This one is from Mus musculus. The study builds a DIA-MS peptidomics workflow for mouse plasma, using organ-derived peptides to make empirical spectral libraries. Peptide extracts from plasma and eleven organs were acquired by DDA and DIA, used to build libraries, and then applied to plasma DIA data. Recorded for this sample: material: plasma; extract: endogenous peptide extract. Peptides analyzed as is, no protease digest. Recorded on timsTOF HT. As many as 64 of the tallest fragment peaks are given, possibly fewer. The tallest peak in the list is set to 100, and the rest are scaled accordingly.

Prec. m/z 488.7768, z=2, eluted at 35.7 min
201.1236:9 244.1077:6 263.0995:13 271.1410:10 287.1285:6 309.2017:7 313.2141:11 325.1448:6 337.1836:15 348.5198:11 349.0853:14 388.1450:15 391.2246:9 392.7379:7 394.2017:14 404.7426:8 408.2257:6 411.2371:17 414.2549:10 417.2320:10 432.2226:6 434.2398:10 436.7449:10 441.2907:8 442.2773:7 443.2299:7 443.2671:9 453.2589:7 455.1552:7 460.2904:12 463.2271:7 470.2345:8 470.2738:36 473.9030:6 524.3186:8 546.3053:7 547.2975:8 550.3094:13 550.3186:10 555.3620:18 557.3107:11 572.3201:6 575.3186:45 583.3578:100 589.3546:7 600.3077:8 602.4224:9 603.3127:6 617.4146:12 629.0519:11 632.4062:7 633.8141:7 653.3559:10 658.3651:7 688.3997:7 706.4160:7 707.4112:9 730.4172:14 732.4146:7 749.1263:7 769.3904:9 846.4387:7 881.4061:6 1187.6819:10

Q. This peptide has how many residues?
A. It contains 9 residues.

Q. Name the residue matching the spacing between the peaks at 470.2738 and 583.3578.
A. Peak-to-peak difference 113.0840; matches leucine or isoleucine (L/I), residue mass 113.0841.

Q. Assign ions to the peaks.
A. y3 394.2017, y6 706.4160, b3 271.1410, b5 470.2738, b6 583.3578, y6-H2O 688.3997, a5 442.2773, a6 555.3620, int. KAIF 460.2904

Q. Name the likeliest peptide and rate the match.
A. NGVKAIFDL
P(correct): 98%